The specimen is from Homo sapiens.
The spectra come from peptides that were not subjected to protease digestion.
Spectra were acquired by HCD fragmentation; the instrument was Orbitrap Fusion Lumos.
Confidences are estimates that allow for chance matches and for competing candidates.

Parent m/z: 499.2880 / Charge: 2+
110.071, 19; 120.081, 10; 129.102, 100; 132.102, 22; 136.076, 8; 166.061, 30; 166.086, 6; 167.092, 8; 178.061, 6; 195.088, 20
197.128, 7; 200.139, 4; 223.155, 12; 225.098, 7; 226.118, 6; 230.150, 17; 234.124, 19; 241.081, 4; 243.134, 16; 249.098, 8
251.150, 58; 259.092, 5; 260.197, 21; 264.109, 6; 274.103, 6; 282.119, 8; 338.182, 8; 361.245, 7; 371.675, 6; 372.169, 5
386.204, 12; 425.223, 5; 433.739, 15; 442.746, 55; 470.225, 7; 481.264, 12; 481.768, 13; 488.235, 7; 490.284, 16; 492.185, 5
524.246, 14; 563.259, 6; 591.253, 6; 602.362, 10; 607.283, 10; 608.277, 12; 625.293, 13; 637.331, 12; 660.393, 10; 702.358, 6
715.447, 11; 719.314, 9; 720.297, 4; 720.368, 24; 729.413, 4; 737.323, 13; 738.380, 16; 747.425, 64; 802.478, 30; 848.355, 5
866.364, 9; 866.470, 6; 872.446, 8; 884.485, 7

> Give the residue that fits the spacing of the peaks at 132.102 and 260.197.
Here the gap is 128.095, a match for lysine (K) with its residue mass of 128.095.

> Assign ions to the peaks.
- H immonium, 110.071
- y1, 132.102
- a2, 223.155
- internal-HS, 225.098
- internal-TK, 230.150
- internal-EL, 243.134
- b2, 251.150
- y2, 260.197
- internal-HSG-H2O, 264.109
- internal-SGE, 274.103
- internal-HSG, 282.119
- b3, 338.182
- y3, 361.245
- b8-NH3++, 425.223
- b8++, 433.739
- y8++, 442.746
- parent-H2O++, 490.284
- b5, 524.246
- b6, 637.331
- y6, 660.393
- b7-H2O, 720.368
- y7-H2O, 729.413
- b7, 738.380
- y7, 747.425
- b8, 866.470
- y8, 884.485

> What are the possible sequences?
IHSGELTKI - firm, 99%

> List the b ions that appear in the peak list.
b2, b3, b5, b6, b7 and b8.

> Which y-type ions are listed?
y1, y2, y3, y6, y7 and y8.

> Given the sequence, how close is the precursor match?
+1.1 ppm, based on a calculated m/z of 499.2875.